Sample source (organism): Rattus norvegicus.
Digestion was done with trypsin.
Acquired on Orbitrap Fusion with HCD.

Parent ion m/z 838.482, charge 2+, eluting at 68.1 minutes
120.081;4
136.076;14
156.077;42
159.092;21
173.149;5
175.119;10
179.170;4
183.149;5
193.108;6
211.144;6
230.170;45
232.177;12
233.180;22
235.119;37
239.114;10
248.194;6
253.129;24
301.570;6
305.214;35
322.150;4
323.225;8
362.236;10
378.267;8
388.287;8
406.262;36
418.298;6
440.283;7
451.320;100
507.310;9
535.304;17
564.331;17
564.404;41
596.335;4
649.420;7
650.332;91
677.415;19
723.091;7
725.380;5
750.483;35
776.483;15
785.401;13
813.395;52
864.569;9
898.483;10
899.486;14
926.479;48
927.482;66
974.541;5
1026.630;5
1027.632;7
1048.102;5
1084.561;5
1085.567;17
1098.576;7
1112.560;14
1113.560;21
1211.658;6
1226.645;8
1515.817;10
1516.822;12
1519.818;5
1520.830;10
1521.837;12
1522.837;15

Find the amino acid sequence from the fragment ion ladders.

The precursor is at m/z 838.482, its charge is 2+, and its neutral mass is 1674.949 Da.

y ions in order from the C-terminus, measured from water plus a proton (19.018):
y1 451.320: +432.302 = K(+304.21)
y2 564.404: +113.084 = L/I
y3 750.483: +186.079 = W
y5 1026.630: +276.147 = perhaps L/I + Y (order unknown)
The whole peptide (MH+) lies 649.33 above the last y ion, matching an unresolved gap

Starting from a proton (1.007), the b series reads from the N-terminus:
b1 406.262: +405.255 = T with the terminal +304.21
b2 535.304: +129.042 = E
b3 650.332: +115.028 = D
b4 813.395: +163.063 = Y
b5 926.479: +113.084 = L/I
b6 1112.560: +186.081 = W
Step from the final b ion to the whole peptide (MH+ - H2O): 545.39 = perhaps K(+304.21) + L/I (order unknown)

We match the spectrum to [TMTpro]-TEDYLWLK[TMTpro], calculated mass 1674.948 Da. Caveat: nothing in these steps tells L from I.

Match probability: 0.99
Explained peaks: 451.320 y1 +K[TMTpro]; 564.404 y2 +L; 750.483 y3 +W; 1026.630 y5 +YL; 406.262 b1 +[TMTpro]-T; 535.304 b2 +E; 650.332 b3 +D; 813.395 b4 +Y; 926.479 b5 +L; 1112.560 b6 +W; 378.267 a1; 507.310 a2; 785.401 a4; 898.483 a5; 1084.561 a6; 136.076 imm(Y); 159.092 imm(W); 305.214 whole tag